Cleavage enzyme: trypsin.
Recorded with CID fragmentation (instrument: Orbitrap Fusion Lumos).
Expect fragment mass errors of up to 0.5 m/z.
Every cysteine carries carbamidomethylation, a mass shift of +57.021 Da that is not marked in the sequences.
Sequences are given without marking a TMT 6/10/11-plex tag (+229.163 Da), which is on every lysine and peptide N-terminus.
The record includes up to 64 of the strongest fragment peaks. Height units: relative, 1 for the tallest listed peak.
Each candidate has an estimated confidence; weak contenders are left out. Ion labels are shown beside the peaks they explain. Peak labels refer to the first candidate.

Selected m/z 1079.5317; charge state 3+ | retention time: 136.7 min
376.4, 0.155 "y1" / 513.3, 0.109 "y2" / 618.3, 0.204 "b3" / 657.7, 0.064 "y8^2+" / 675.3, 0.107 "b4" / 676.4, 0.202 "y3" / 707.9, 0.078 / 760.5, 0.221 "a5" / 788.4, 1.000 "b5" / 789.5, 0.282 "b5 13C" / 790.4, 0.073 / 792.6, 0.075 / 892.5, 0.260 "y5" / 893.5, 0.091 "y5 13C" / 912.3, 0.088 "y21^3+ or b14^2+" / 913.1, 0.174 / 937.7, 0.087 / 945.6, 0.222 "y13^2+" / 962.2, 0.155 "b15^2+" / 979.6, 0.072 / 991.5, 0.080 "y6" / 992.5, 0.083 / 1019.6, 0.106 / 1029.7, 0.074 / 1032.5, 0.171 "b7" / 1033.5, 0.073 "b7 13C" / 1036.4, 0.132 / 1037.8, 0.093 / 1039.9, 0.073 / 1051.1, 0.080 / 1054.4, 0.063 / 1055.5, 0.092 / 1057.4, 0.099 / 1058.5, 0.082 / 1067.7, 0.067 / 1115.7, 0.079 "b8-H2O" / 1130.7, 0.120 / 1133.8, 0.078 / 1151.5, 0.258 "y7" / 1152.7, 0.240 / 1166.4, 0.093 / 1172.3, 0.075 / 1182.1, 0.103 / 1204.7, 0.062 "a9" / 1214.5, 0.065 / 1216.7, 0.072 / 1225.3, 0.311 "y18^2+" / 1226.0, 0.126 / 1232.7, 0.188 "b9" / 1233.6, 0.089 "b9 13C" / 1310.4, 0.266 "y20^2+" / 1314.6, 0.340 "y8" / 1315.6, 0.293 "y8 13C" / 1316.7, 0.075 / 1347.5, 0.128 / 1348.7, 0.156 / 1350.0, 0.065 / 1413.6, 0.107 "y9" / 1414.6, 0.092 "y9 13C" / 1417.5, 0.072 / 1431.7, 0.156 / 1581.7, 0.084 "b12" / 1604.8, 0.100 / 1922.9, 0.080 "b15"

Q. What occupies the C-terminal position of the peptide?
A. K = lysine.

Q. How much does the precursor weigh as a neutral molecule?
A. 3235.573 Da, from (m/z − 1.00728) × 3.

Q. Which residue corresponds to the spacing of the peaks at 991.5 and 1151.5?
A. The spacing comes out at 160.0. That corresponds to cysteine (C) with carbamidomethylation, residue mass 160.0.

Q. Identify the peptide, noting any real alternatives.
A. CLDGIPFTVDFSNQVYCVTDYHK
Match probability: 99%